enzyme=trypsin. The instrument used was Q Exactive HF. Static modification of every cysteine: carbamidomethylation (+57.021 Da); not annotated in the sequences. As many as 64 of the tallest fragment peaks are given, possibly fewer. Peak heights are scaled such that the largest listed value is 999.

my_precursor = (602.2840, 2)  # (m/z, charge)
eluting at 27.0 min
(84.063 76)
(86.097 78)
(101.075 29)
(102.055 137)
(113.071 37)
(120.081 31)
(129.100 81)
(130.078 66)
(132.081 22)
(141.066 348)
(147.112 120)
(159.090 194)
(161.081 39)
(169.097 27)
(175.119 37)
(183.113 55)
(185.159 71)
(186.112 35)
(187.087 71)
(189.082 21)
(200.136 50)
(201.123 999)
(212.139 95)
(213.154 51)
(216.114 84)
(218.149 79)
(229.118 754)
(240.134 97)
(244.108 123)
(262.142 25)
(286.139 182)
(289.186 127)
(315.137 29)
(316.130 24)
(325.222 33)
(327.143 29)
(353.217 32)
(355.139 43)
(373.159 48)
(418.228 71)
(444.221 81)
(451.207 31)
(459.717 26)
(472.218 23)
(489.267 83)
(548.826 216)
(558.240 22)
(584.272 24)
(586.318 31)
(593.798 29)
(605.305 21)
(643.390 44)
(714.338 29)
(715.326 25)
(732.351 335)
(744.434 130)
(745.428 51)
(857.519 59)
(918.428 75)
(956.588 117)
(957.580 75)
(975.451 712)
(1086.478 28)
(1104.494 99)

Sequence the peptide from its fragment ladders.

Precursor (2+) at m/z 602.2840: neutral mass 1202.553 Da.

Take water plus a proton (19.018) as the start and read the y series from the C-terminus:
y1 147.112: +128.094 = K
y2 218.149: +71.037 = A
y3 289.186: +71.037 = A
y4 418.228: +129.042 = E
y5 489.267: +71.039 = A
y7 732.351: +243.084 = a gap, perhaps D + Q, or E + N, or G + W
y8 918.428: +186.077 = W
y9 975.451: +57.023 = G
y10 1104.494: +129.043 = E
Beyond the last y ion, up to the whole peptide (MH+): 99.07 = V

b series | from N-terminus | start H+ (1.007):
b2 229.118: +228.111 = a gap, perhaps D + L/I, or E + V, or M + P
b3 286.139: +57.021 = G
b4 472.218: +186.079 = W

Putting the steps together: VEGW[gap 243.084]AEAAK. This is not a full sequence.

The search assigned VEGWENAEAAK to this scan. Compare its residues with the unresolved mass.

Gap 243.084 -> EN (243.086)
Calculated mass 1202.557 Da; observed 1202.553 Da.

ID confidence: very high, 99%
Ion assignments: a2+ 201.123, b2+ 229.118, y9+ 975.451, y7+ 732.351, immonium W 159.090, b3+ 286.139, immonium E 102.055, y3+ 289.186, internal GW 244.108, y1+ 147.112, y10+ 1104.494, internal GW-CO 216.114, y5+ 489.267, y1-H2O+ 129.100, a4+ 444.221, y2+ 218.149, y8+ 918.428, y4+ 418.228, y8-NH3++ 451.207, y7-H2O+ 714.338, y10-H2O+ 1086.478, y8++ 459.717, y7-NH3+ 715.326, internal WE 316.130, b4+ 472.218